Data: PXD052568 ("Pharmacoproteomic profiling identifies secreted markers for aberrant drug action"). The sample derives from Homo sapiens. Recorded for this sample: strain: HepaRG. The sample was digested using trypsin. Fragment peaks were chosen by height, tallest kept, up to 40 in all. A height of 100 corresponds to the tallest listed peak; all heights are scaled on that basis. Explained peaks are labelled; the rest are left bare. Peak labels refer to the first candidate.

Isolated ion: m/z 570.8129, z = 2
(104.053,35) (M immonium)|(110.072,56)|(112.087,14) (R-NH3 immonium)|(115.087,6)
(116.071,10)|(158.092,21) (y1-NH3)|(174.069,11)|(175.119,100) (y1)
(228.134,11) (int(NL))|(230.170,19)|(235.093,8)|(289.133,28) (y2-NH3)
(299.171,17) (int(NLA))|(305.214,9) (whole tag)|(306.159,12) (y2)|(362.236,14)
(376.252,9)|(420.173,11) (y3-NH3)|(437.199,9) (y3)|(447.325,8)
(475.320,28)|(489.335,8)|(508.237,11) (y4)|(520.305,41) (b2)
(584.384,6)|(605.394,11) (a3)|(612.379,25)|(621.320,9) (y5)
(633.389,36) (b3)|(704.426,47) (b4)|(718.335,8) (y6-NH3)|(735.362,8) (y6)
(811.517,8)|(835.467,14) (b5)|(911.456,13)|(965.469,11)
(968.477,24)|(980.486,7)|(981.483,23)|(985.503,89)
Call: (+304.21)-TNLAMMR
Confidence: 0.99
Runners-up: none close
Mods: a TMTpro tag on the N-terminus | Monoisotopic mass: 1139.6116 Da | Intensity explained: 54% | Backbone bonds with an ion: 6 of 6 | Order taken from the database: none